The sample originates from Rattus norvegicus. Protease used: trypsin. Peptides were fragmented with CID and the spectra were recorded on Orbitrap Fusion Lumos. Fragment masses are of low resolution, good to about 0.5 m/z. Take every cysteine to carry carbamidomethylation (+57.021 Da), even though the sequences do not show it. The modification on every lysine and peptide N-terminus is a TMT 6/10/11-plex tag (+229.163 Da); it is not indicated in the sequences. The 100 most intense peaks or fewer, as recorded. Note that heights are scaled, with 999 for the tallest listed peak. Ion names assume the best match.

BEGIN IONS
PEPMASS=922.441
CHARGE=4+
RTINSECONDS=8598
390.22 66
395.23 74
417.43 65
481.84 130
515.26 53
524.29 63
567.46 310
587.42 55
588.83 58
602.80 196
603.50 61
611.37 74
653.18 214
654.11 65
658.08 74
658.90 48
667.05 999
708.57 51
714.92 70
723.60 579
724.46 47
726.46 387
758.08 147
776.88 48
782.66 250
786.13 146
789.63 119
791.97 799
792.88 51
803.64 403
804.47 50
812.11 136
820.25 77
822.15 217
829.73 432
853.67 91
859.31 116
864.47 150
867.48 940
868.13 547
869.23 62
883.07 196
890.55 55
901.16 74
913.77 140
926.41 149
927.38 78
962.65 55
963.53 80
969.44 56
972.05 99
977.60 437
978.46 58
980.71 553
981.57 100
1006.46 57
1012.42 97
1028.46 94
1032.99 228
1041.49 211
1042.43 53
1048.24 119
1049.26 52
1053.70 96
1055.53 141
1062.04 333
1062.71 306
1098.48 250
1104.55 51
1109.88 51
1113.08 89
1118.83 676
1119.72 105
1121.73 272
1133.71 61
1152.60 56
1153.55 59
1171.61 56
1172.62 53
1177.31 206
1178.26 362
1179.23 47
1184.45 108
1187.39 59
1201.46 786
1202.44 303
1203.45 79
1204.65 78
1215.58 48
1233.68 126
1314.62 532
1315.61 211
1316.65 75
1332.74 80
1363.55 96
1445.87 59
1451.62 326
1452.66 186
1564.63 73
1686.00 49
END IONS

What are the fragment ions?
395.23	y3
417.43	b3²⁺
481.84	b4²⁺
524.29	y4
567.46	b6²⁺
587.42	b1
602.80	b7²⁺
653.18	y5
654.11	y5 M+1
667.05	b8²⁺
723.60	b9²⁺
726.46	y12²⁺
791.97	b16³⁺
803.64	b10²⁺
829.73	b17³⁺
864.47	y14²⁺
867.48	b11²⁺
883.07	b18³⁺
926.41	y8
927.38	y8 M+1
962.65	b4
977.60	y16²⁺
980.71	b13²⁺
1012.42	b22³⁺
1041.49	y9 or y17²⁺
1055.53	b23³⁺
1062.04	b14²⁺
1098.48	b24³⁺
1118.83	b15²⁺
1121.73	y18²⁺
1133.71	b6
1178.26	y19²⁺
1184.45	y10-NH3
1187.39	b16²⁺
1201.46	y10
1202.44	y10 M+1
1314.62	y11
1315.61	y11 M+1
1332.74	b8
1363.55	y23²⁺
1445.87	b9
1451.62	y12
1452.66	y12 M+1
1564.63	y13

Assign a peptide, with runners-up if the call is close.
KFVEGNAQLCQPEYIHICDGSEEEYGR
Confidence: very high, 99%
Competing matches: none

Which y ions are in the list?
y3, y4, y5, y8, y10, y11, y12, y13, y14, y16, y18, y19 and y23.

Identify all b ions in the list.
b1, b3, b4, b6, b7, b8, b9, b10, b11, b13, b14, b15, b16, b17, b18, b22, b23 and b24.

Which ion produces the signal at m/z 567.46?
The peak at m/z 567.46 is the ion b6²⁺, which here means the first 6 residues (KFVEGN), charge 2+.